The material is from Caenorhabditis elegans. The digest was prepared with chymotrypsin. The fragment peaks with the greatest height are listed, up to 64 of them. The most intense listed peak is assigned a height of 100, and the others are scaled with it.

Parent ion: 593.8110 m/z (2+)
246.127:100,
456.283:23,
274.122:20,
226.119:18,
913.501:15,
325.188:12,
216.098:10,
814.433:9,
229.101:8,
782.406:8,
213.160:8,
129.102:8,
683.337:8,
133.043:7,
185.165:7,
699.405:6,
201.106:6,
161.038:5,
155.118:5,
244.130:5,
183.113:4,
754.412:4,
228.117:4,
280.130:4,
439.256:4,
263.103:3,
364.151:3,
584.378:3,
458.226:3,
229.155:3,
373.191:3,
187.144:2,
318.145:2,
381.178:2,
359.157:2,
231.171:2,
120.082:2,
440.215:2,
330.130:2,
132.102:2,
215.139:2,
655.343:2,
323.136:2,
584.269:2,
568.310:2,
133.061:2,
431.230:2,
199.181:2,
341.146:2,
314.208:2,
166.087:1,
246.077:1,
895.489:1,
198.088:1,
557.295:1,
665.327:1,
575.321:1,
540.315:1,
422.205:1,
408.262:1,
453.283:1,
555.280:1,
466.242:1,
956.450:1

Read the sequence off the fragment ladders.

The uncharged mass of the precursor at m/z 593.8110 (2+) is 1185.607 Da.

Beginning at water plus a proton (19.018), read the y ions from the C-terminus:
y1 132.102: +113.084 = L/I
y2 231.171: +99.069 = V
y4 456.283: +225.112 = a gap (could be P + Q, in either order)
y5 584.378: +128.095 = K
y6 699.405: +115.027 = D
y7 814.433: +115.028 = D
y8 913.501: +99.068 = V
Beyond the last y ion, up to the whole peptide (MH+): 273.11 = a gap (could be C(+57.02) + L/I, or S + W, in either order)

b ions, from the N-terminus, starting at a proton (1.007):
b2 274.122: +273.115 = a gap (could be C(+57.02) + L/I, or S + W, in either order)
b3 373.191: +99.069 = V
b? 956.450: +583.259 = a gap (residues unknown)
Gap between the last b ion and the whole peptide (MH+, less water): 212.15 = a gap (could be L/I + V, in either order)

So far the sequence reads <273.115>VDDK<225.112>VL, with masses in place of the unread parts. L = Leu or Ile.

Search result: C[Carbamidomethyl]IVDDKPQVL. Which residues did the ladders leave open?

- C[Carbamidomethyl]I: calculated 273.115, observed 273.115
- PQ: calculated 225.111, observed 225.112
The peptide's calculated mass is 1185.606 Da.

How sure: 99%
Explained peaks:
- 132.10: y1
- 133.04: a1
- 213.16: y2-H2O
- 226.12: internal PQ
- 231.17: y2
- 244.13: internal DK
- 246.13: a2
- 274.12: b2
- 325.19: internal PQV
- 330.13: internal VDD
- 359.16: internal DDK
- 373.19: b3
- 439.26: y4-NH3
- 453.28: internal KPQV
- 456.28: y4
- 458.23: internal VDDK
- 584.38: y5
- 699.41: y6
- 814.43: y7
- 895.49: y8-H2O
- 913.50: y8
- 956.45: b8